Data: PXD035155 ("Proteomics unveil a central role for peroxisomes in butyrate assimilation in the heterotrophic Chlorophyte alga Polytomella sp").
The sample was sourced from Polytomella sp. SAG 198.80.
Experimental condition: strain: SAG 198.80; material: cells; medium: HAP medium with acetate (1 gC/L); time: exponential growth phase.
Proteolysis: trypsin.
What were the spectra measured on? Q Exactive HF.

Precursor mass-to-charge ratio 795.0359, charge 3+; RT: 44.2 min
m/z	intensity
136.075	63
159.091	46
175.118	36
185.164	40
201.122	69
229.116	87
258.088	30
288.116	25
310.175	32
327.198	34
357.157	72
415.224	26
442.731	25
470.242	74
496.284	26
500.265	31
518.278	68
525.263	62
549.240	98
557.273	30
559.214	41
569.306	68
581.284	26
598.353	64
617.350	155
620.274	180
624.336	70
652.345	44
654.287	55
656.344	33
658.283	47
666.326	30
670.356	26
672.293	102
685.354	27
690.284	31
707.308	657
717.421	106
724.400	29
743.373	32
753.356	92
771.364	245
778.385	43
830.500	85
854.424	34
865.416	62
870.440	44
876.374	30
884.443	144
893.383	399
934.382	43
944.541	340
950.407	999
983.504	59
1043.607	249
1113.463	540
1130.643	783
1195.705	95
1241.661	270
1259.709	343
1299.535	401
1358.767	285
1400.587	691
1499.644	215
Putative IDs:
* IVDSPC(+57.02)VLVTGEYGWSANMER 99%
PTMs: carbamidomethylation on C6 | Formula: C103H159N27O34S2 | Precursor error: -5.3 ppm | Matched intensity: 60% | Source protein: Histidine kinase/HSP90-like ATPase domain-containing protein (PPAR00522_LOCUS4329, A0A7S0YC02) | Residues: 561-581 | Neutral mass: 2382.086 Da | Stretches of unproven order: I1-S4, P5-C6, G11-E12, N18-E20
Assigned peaks: 175.118 y1, 549.240 y4, 620.274 y5, 707.308 y6, 893.383 y7, 950.407 y8, 1113.463 y9, 1299.535 y11, 1400.587 y12, 1499.644 y13, 415.224 b4, 672.293 b6, 771.364 b7, 884.443 b8, 983.504 b9, 690.284 y6-17, 876.374 y7-17, 310.175 b3-18, 654.287 b6-18, 753.356 b7-18, 185.164 a2, 743.373 a7, 201.122 int(VT), 258.088 int(PC(+57.02)), 288.116 int(TGE), 357.157 int(PC(+57.02)V), 470.242 int(PC(+57.02)VL), 569.306 int(PC(+57.02)VLV), 670.356 int(PC(+57.02)VLVT), 136.075 immonium Y, 159.091 immonium W